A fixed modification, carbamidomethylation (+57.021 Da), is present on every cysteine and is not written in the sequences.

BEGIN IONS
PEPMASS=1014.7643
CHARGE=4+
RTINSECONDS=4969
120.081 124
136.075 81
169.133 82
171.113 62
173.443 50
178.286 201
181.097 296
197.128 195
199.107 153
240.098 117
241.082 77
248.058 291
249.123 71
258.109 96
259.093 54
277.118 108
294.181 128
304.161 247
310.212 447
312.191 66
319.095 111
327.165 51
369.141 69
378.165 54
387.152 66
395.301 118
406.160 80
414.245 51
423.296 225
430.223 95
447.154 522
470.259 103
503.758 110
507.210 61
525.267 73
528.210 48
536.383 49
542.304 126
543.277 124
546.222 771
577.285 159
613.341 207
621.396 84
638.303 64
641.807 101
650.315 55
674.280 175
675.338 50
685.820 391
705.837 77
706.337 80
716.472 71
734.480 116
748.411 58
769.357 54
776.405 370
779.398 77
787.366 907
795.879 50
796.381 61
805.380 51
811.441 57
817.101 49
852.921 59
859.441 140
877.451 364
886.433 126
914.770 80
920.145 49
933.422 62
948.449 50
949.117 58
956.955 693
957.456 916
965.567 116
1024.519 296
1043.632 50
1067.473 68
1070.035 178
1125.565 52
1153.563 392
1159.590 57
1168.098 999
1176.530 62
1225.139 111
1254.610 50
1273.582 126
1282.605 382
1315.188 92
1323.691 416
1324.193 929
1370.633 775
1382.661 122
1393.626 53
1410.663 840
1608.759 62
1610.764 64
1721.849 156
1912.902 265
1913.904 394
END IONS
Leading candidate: RGSLQAYTFEEQPTLPVLLPTSSGLPPGWEEKQDER (secure)
PTMs: none
Formula: C181H279N47O59
Bonds covered: 19 of 35
Protein's organism: Homo sapiens
Stretches of unproven order: R1-L4, P13-T14, P16-V17, P20-L25, G28-W29, K32-D34, E35-R36
Assignments: 304.16 y2 +ER | 675.34 y5 +KQD | 933.42 y7 +EE | 1176.53 y9 +GW | 1273.58 y10 +P | 1370.63 y11 +P | 685.82 y11(2+) | 1912.90 y17 | 956.96 y17(2+) | 638.30 y17(3+) | 1070.04 y19(2+) +LL | 1168.10 y21(2+) +PV | 1323.69 y24(2+) +PTL | 414.25 b4 | 542.30 b5 +Q | 613.34 b6 +A | 776.41 b7 +Y | 877.45 b8 +T | 1024.52 b9 +F | 1153.56 b10 +E | 577.29 b10(2+) | 1282.61 b11 +E | 641.81 b11(2+) | 1410.66 b12 +Q | 705.84 b12(2+) | 1608.76 b14 +PT | 1721.85 b15 +L | 805.38 y14-H2O(2+) | 948.45 y17-NH3(2+) | 1159.59 y21-NH3(2+) | 1315.19 y24-NH3(2+) | 859.44 b8-H2O | 430.22 b8-H2O(2+) | 503.76 b9-H2O(2+) | 1393.63 b12-NH3 | 795.88 b14-H2O(2+) | 852.92 b15-NH3(2+) | 748.41 a7 | 1125.57 a10 | 1254.61 a11 | 1382.66 a12 | 169.13 PV-CO internal | 171.11 GL internal | 181.10 PT-H2O internal | 197.13 PV internal | 199.11 PT internal | 240.10 EQ-H2O internal | 241.08 EE-H2O internal | 249.12 TF internal | 258.11 EQ internal | 259.09 EE internal | 277.12 FE internal | 294.18 PTL-H2O internal | 310.21 LPV internal | 312.19 PTL internal | 327.17 QPT internal | 369.14 EEQ-H2O internal | 378.17 TFE internal | 387.15 EEQ internal | 406.16 FEE internal | 423.30 LPVL internal | 507.21 TFEE internal | 543.28 PTSSGL internal | 621.40 PTLPVL internal | 120.08 F immonium | 136.08 Y immonium | 706.34 b12(2+) iso1 | 796.38 b14-H2O(2+) iso1 | 957.46 y17(2+) iso1 | 1324.19 y24(2+) iso1 | 1913.90 y17 iso1

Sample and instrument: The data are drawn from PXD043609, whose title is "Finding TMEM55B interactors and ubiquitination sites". The sample was sourced from Homo sapiens. Conditions of this sample: strain: U2OS; material: cells; genotype: overexpression of TMEM55B-GFP; extract: GFP immunoprecipitation, gel bands. Enzyme: trypsin. MS instrument: Orbitrap Fusion Lumos | fragmentation: HCD.